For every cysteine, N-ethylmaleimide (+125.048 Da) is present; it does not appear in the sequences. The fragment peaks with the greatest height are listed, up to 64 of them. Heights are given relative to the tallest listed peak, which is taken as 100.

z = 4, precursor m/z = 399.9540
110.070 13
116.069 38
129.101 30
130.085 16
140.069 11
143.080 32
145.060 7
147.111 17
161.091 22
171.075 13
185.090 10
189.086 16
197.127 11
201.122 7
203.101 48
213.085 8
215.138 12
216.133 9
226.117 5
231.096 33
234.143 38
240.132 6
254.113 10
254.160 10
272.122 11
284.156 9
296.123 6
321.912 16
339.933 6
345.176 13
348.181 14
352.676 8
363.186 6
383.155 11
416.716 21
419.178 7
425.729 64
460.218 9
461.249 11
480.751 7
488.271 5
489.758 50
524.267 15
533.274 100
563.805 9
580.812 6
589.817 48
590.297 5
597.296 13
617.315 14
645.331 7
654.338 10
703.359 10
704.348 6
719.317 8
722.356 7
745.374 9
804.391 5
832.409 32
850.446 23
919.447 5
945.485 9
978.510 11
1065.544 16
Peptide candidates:
  STTEISGAPRPHESK, probability 0.99
Mods: none
Molecular formula: C66H109N21O25
Calculated mass: 1595.7903 Da
Precursor error: -2.2 ppm
Share of listed intensity explained: 71%
Cleavages seen: 11 of 14
Measured neutral mass: 1595.787 Da
Order not shown by the fragments: S1-T2, P9-R10, P11-H12
Marked peaks: imm H 110.070; y1-H2O 129.101; y1-NH3 130.085; internal SG 145.060; y1 147.111; a2 161.091; b2-H2O 171.075; internal TT-H2O 185.090; b2 189.086; internal IS 201.122; internal TT 203.101; internal TE-H2O 213.085; y2-H2O 216.133; internal GAP 226.117; internal TE 231.096; y2 234.143; internal PR 254.160; b3-H2O 272.122; y7+++ 284.156; y3-H2O 345.176; y3 363.186; b4 419.178; y7++ 425.729; y8++ 461.249; y9-H2O++ 480.751; internal PRPH 488.271; y9++ 489.758; y10-H2O++ 524.267; y10++ 533.274; y11-H2O++ 580.812; y11++ 589.817; y5 597.296; internal PRPHE 617.315; y12-H2O++ 645.331; y12++ 654.338; internal PRPHES 704.348; y7 850.446; y9 978.510; y10 1065.544

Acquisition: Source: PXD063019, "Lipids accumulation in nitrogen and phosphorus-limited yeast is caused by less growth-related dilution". Species in the dataset: Yarrowia lipolytica and Rhodotorula toruloides. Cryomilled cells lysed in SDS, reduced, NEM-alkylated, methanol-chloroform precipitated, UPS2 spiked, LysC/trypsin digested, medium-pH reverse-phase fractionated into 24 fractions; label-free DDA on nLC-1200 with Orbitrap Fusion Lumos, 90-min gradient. The proteins were cleaved with trypsin. Tandem mass spectra were obtained by HCD.